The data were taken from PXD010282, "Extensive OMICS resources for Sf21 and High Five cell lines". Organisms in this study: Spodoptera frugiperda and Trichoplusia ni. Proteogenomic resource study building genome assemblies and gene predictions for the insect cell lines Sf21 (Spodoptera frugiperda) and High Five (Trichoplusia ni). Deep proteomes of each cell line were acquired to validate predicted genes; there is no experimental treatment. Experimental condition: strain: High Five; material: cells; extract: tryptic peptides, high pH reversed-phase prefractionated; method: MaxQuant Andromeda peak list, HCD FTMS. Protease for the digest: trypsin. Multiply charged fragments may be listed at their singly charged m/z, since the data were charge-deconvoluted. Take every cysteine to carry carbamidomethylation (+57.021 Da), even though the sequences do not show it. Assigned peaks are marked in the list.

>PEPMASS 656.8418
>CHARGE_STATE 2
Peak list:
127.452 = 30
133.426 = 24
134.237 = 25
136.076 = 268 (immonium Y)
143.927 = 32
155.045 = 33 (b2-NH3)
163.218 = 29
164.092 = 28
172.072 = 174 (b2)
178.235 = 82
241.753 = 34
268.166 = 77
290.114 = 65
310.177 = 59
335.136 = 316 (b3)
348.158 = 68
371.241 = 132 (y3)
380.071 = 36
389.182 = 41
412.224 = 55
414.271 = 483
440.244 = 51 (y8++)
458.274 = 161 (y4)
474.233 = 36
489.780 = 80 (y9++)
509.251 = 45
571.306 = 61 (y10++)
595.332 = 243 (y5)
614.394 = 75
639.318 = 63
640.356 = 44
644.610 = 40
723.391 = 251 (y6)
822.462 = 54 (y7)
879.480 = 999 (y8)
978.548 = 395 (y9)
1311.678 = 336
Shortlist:
* GNYVGVQHSPVR (0.99)
Elemental formula: C57H89N19O17 | Theoretical neutral mass: 1311.6684 Da | Precursor error: +0.5 ppm | Explained intensity: 64% | Bonds covered: 8 of 11 | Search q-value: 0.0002 | Taxon: Trichoplusia ni | Neutral mass: 1311.669 Da | Residues the ladder does not order: G1-N2, P10-R12